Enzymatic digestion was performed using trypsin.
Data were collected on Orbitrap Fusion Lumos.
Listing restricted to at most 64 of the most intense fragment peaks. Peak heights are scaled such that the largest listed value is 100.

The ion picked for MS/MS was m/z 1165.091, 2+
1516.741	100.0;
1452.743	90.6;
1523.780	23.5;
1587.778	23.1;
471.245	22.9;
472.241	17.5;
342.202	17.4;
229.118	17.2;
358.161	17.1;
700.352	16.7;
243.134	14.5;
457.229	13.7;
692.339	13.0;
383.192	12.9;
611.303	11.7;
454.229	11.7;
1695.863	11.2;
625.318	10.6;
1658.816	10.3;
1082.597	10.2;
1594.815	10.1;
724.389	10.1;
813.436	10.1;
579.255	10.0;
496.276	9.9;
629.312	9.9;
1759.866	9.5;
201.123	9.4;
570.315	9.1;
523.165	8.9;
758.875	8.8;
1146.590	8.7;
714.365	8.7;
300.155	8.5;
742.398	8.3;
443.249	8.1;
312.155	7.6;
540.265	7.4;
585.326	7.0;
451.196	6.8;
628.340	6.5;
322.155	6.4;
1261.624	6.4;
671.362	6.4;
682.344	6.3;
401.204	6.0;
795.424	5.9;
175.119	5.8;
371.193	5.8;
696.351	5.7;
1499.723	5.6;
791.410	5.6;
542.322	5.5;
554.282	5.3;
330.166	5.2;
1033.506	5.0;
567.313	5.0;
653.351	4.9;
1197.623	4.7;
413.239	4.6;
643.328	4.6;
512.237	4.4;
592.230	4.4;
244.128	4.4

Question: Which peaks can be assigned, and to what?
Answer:
- 175.119: y1 +R
- 322.155: y2 +M[Oxidation]
- 451.196: y3 +E
- 579.255: y4 +Q
- 692.339: y5 +L
- 791.410: y6 +V
- 1033.506: y8 +NQ
- 1146.590: y9 +L
- 1261.624: y10 +D
- 1516.741: y13 +PSA
- 758.875: y13^2+
- 1587.778: y14 +A
- 1658.816: y15 +A
- 1759.866: y16 +T
- 229.118: b2 +LD
- 342.202: b3 +I
- 471.245: b4 +E
- 570.315: b5 +V
- 671.362: b6 +T
- 742.398: b7 +A
- 813.436: b8 +A
- 628.340: y5-CH4SO
- 1082.597: y9-CH4SO
- 1197.623: y10-CH4SO
- 1452.743: y13-CH4SO
- 1499.723: y13-NH3
- 1523.780: y14-CH4SO
- 1594.815: y15-CH4SO
- 1695.863: y16-CH4SO
- 653.351: b6-H2O
- 724.389: b7-H2O
- 795.424: b8-H2O
- 201.123: a2
- 443.249: a4
- 542.322: a5
- 243.134: int(IE)
- 244.128: int(TAA)
- 300.155: int(ADL)
- 312.155: int(EVT-H2O)
- 330.166: int(EVT)
- 358.161: int(DIE)
- 371.193: int(LQE)
- 401.204: int(EVTA)
- 457.229: int(DIEV)

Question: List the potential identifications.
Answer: LDIEVTAAPSADLNQVLQEM[Oxidation]R
How sure: 99%

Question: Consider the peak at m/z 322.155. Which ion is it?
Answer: m/z 322.155 is y2: the last 2 residues (MR), charge 1+.

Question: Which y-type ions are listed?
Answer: y1, y2, y3, y4, y5, y6, y8, y9, y10, y13, y14, y15 and y16.